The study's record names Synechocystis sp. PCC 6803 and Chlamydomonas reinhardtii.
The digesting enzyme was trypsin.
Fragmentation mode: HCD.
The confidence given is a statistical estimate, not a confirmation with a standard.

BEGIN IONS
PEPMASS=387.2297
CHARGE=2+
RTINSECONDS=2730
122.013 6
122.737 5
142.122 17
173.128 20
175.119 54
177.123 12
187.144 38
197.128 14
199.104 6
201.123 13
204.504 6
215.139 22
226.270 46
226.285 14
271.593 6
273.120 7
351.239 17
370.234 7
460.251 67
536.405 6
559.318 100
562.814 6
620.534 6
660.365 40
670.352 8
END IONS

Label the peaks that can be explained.
175.119 [y1] | 460.251 [y4] | 559.318 [y5] | 660.365 [y6] | 215.139 [b2] | 273.120 [y2-NH3] | 197.128 [b2-H2O] | 187.144 [a2] | 173.128 [internal-TV-CO] | 201.123 [internal-TV]

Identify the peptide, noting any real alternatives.
LTVGLDR - 95%

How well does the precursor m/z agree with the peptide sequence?
Error +0.7 ppm vs. calculated m/z 387.2294.

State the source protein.
UDP-3-O-acyl-N-acetylglucosamine deacetylase (CHLRE_16g653350v5, A0A2K3CSZ9, Chlamydomonas reinhardtii), residues 385 to 391.